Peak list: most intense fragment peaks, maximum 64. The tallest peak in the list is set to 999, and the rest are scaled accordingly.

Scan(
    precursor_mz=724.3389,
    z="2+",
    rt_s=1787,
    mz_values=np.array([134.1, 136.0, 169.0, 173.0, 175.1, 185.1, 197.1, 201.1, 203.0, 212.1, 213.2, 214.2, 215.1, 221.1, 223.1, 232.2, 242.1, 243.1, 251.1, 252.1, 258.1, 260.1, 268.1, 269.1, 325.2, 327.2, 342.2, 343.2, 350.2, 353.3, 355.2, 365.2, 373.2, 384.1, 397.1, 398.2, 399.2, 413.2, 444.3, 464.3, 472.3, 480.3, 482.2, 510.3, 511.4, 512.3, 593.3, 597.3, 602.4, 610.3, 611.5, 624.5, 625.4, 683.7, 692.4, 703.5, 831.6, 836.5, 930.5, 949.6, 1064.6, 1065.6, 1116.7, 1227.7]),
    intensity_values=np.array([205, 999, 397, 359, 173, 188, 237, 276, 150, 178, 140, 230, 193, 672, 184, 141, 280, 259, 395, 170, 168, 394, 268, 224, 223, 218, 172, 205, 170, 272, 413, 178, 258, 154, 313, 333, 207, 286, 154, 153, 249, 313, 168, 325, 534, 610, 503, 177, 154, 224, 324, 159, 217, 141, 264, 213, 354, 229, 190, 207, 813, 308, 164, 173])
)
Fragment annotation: 134.1 = y1, 136.0 = imm Y, 173.0 = b2, 203.0 = y2-18, 221.1 = y2, 232.2 = a3, 242.1 = b3-18, 260.1 = b3, 355.2 = b4-18, 373.2 = b4, 384.1 = y3, 444.3 = a5, 472.3 = b5, 836.5 = b8, 949.6 = b9, 1064.6 = b10, 1065.6 = b10+i, 1227.7 = b11
Ranked matches: {"DGSIVIHNLDYSD": 0.99}
Modifications: none; Molecular formula: C62H94N16O24; Monoisotopic mass: 1446.6627 Da; Bonds covered: 9 of 12; Source protein: Myelin protein P0 (Mpz, P27573); Residues: 109-121; Species: Mus musculus; Cleavage: one end was not made by the enzyme; Residues whose order the peaks leave open: D1-G2, I6-N8

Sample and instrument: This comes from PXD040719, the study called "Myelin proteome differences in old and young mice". The sample was obtained from Mus musculus. Conditions of this sample: strain: C57BL/6J; material: sciatic nerve myelin fraction (pooled nerves); extract: myelin isolated by sucrose gradient ultracentrifugation. The protease used was trypsin. The instrument was Orbitrap Fusion Lumos, and the fragmentation method was HCD. Fragment m/z values are accurate only to about 0.5.